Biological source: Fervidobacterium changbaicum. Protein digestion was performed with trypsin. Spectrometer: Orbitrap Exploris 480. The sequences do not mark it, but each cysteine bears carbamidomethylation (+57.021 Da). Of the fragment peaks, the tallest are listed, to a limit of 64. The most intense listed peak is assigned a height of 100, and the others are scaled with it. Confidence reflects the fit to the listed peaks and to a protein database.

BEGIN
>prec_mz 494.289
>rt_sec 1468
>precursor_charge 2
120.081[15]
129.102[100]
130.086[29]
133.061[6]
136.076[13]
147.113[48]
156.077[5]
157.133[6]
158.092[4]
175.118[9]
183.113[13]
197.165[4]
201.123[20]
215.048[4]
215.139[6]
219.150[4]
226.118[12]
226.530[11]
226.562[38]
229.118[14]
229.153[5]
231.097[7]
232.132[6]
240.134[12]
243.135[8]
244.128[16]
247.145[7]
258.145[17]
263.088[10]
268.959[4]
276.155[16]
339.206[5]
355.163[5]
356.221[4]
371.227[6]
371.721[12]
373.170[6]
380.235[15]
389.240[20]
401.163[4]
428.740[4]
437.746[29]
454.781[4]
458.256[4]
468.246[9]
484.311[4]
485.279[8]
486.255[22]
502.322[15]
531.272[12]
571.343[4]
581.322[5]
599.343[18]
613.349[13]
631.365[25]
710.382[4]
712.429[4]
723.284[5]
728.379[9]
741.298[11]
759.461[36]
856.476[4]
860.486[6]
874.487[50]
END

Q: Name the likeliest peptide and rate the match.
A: LDKEILEK, very high, 99%

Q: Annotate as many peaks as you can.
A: 129.102 -> y1-H2O | 130.086 -> y1-NH3 | 147.113 -> y1 | 201.123 -> a2 | 215.139 -> int(EI-CO) | 229.118 -> b2 | 243.135 -> int(EI) | 244.128 -> int(DK) | 258.145 -> y2-H2O | 276.155 -> y2 | 339.206 -> b3-H2O | 355.163 -> int(DKE-H2O) | 371.227 -> y3-H2O | 371.721 -> y6-NH3++ | 373.170 -> int(DKE) | 380.235 -> y6++ | 389.240 -> y3 | 428.740 -> y7-H2O++ | 437.746 -> y7++ | 468.246 -> b4-H2O | 484.311 -> y4-H2O | 485.279 -> precursor-H2O++ | 486.255 -> b4 | 502.322 -> y4 | 571.343 -> a5 | 599.343 -> b5 | 613.349 -> y5-H2O | 631.365 -> y5 | 712.429 -> b6 | 759.461 -> y6 | 856.476 -> y7-H2O | 874.487 -> y7

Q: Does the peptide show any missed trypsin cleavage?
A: 1: after K3.

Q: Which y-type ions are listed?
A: y1, y2, y3, y4, y5, y6 and y7.

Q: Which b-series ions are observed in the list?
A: b2, b4, b5 and b6.

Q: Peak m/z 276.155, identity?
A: It is y2 at m/z 276.155: the last 2 residues (EK), charge 1+.